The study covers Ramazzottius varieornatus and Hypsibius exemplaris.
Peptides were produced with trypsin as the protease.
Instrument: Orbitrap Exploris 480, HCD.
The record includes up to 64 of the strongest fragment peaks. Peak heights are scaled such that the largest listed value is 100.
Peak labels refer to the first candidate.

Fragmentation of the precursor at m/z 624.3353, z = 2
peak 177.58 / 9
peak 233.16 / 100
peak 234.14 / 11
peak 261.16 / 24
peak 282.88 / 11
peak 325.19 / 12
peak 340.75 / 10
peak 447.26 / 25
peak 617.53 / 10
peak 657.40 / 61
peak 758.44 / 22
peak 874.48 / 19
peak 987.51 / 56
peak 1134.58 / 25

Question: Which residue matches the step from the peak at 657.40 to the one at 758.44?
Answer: Between the peaks lies a gap of 101.04, matching threonine (T), for which the residue mass is 101.05.

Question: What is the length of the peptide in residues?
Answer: The peptide has 11 residues.

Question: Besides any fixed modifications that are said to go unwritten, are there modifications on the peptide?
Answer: No reportable modification.

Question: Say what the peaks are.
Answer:
- 234.14: y2 +SK
- 447.26: y4 +NV
- 657.40: y6 +PI
- 758.44: y7 +T
- 987.51: y9 +ND
- 1134.58: y10 +F
- 261.16: b2 +IF
- 233.16: a2
- 325.19: internal-PIN

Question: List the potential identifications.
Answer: IFNDTPINVSK
Estimated probability: 0.99
Not ruled out: none found